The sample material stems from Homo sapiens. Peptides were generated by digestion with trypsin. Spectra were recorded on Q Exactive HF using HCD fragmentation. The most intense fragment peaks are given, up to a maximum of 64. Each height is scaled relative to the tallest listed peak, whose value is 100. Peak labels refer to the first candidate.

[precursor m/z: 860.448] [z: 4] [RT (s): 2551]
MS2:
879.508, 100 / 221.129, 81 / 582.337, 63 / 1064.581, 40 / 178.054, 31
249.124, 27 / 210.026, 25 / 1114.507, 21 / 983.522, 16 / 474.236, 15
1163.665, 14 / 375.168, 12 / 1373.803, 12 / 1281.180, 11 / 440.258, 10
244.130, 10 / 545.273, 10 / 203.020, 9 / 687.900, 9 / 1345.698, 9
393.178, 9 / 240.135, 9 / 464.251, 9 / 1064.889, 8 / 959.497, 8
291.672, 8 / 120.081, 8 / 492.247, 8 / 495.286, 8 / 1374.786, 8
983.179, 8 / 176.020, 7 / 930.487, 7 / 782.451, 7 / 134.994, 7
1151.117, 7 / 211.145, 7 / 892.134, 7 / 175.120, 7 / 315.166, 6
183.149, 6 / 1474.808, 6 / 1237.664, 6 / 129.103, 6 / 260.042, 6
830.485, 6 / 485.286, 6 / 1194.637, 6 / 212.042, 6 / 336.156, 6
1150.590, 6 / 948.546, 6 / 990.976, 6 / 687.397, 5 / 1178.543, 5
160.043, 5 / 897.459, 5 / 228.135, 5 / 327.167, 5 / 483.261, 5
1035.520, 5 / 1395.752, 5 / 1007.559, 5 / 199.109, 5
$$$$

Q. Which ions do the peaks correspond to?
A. imm. F (120.081), y1 (175.120), int. PI-CO (183.149), int. TP (199.109), int. PI (211.145), a2 (221.129), int. GVA (228.135), int. SGV (244.130), b2 (249.124), y6++ (291.672), int. SGVA (315.166), b3 (336.156), b4-H2O (375.168), b4 (393.178), y9++ (440.258), a5 (464.251), b5-H2O (474.236), y5 (485.286), b5 (492.247), y10-H2O++ (495.286), b6-H2O (545.273), y6 (582.337), y14++ (687.397), y14++ M+1 (687.900), y8 (782.451), y17++ (830.485), y9 (879.508), y27+++ (897.459), y28+++ (930.487), y19++ (948.546), y29+++ (959.497), y30+++ (983.179), y30+++ M+1 (983.522), y10 (1007.559), y11 (1064.581), y12 (1163.665), b13-H2O (1178.543), y25++ (1237.664), y26++ (1281.180), y27++ (1345.698), y14 (1373.803)

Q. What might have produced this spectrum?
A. TFSGVASVESSSGEAFHVGKTPIVGQPSIPGGPVR
Confidence: secure
Alternatives: none